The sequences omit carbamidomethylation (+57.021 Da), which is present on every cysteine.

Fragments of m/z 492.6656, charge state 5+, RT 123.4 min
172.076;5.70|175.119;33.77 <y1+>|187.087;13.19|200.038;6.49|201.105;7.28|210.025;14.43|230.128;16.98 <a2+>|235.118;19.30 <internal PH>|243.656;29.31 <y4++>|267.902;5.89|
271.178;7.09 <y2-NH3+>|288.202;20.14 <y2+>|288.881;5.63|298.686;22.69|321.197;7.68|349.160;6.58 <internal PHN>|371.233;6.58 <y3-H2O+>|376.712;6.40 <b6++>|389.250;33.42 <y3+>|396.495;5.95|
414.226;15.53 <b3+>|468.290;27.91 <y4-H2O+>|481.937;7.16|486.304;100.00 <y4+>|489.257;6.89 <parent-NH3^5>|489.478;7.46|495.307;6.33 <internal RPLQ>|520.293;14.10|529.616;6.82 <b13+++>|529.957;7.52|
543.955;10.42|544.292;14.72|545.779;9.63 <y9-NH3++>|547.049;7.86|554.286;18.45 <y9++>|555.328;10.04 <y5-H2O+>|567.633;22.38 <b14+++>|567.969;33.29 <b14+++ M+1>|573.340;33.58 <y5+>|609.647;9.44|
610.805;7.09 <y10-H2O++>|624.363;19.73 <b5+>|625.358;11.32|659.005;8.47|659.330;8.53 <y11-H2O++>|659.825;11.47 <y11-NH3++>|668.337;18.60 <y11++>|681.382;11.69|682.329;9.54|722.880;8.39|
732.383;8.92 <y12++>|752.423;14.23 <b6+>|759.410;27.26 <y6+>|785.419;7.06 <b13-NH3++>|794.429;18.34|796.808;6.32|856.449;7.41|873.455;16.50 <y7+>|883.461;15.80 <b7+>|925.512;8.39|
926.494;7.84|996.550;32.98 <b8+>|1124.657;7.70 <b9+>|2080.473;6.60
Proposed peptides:
1. AWRPLQMLKPMPHNWSPTLR	very high
Mods: none
Formula: C113H175N33O25S2
Calculated monoisotopic mass: 2458.2878 Da
Precursor mass error: +1.5 ppm
Bonds covered: 14 of 19
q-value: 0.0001
Precursor neutral mass: 2458.292 Da

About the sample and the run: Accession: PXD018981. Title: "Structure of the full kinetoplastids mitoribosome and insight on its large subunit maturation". The study's record names Leishmania tarentolae and Trypanosoma cruzi cruzi. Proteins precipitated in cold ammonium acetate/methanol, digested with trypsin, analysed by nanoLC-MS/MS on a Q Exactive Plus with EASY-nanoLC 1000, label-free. The proteins had been digested by trypsin.